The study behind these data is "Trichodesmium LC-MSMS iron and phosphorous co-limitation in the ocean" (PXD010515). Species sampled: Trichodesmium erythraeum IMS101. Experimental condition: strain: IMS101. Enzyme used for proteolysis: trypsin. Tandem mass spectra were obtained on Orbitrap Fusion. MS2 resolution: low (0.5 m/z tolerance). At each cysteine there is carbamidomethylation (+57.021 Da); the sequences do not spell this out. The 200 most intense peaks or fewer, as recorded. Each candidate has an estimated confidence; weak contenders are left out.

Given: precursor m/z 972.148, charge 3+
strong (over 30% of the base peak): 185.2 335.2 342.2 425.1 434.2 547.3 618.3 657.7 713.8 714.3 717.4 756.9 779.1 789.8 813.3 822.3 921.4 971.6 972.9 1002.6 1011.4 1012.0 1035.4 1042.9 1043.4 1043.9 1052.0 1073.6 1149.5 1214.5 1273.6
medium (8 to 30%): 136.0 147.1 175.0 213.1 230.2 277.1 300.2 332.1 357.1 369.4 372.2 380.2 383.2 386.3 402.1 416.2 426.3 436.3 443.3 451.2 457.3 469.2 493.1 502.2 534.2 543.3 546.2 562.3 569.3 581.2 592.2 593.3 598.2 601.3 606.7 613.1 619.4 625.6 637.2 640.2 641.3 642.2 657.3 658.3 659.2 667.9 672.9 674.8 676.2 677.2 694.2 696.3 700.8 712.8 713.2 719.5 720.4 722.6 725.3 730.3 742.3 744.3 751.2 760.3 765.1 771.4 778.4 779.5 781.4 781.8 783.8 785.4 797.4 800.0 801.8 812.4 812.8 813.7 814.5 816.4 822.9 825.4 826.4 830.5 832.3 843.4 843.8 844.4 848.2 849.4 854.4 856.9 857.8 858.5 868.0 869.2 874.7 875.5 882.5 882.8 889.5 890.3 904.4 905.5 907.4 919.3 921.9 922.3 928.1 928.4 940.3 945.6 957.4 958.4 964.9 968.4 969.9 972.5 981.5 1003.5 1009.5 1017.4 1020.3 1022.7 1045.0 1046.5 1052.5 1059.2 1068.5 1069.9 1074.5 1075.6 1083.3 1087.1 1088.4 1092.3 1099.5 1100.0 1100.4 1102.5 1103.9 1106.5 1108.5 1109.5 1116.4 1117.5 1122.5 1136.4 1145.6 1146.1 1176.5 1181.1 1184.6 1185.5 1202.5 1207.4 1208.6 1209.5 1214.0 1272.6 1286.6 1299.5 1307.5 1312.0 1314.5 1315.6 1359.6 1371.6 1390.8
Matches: {"LVEM(ox)HADSREEIESAQAGDIVAIVGMK": "99%"}
Modified residues: oxidation on M4; Theoretical neutral mass: 2913.4212 Da; Share of listed intensity explained: 20%; Backbone bonds with an ion: 16 of 26; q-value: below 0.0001; Source protein: Elongation factor G 2 (fusA2, Q10W80); Organism: Trichodesmium erythraeum
Matched peaks:
147.1,y1
185.2,a2
213.1,b2
335.2,y3
342.2,b3
434.2,y4
547.3,y5
601.3,y6-NH3 or y12^2
618.3,y6
619.4,y6 isotope
657.7,b11^2 or b18^3
714.3,b12^2
717.4,y7
778.4,b13^2
822.3,b14^2
830.5,y8
921.4,b16^2
945.6,y9
1002.6,y10
1003.5,y10 isotope
1043.4,b19^2
1052.0,y20^2
1073.6,y11
1099.5,b20^2
1149.5,b21^2
1359.6,y14